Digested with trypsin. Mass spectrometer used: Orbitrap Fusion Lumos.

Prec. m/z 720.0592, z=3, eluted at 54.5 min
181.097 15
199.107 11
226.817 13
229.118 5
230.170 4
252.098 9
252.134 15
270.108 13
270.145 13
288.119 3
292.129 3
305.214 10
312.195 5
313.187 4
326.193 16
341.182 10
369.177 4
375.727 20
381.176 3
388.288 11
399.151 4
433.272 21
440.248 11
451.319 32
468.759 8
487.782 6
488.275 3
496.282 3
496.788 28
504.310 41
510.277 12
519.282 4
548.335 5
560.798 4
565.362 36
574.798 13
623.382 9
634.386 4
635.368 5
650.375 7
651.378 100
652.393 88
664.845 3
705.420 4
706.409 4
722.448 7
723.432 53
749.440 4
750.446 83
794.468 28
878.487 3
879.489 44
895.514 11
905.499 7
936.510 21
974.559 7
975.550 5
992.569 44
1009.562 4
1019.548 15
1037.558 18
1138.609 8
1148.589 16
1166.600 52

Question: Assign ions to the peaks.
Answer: internal PT-H2O = 181.097; internal PT = 199.107; internal VE = 229.118; internal PTA-H2O = 252.134; internal EGT-H2O = 270.108; internal PTA = 270.145; internal EGT = 288.119; intact tag = 305.214; internal PTAA = 341.182; b1 = 433.272; y1 = 451.319; y7-H2O 2+ = 487.782; y7-NH3 2+ = 488.275; y7 2+ = 496.788; b2 = 504.310; y2-NH3 = 548.335; y2 = 565.362; a3 = 623.382; y3-H2O = 634.386; y3-NH3 = 635.368; b3 = 651.378; y3 = 652.393; y4-H2O = 705.420; y4-NH3 = 706.409; a4 = 722.448; y4 = 723.432; b4 = 750.446; y5 = 794.468; y6-NH3 = 878.487; b5 = 879.489; y6 = 895.514; b6 = 936.510; y7-H2O = 974.559; y7-NH3 = 975.550; y7 = 992.569; a7 = 1009.562; b7-H2O = 1019.548; b7 = 1037.558; a8 = 1138.609; b8-H2O = 1148.589; b8 = 1166.600

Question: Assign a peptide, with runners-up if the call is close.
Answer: [TMTpro]-QAFVEGTEPTAASNK[TMTpro]
Probability: 0.99

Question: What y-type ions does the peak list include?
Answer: y1, y2, y3, y4, y5, y6 and y7.

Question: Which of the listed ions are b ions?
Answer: b1, b2, b3, b4, b5, b6, b7 and b8.

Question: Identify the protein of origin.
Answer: Penicillin-binding protein 1A (mrcA, Q6MRC8), residues 870 to 884.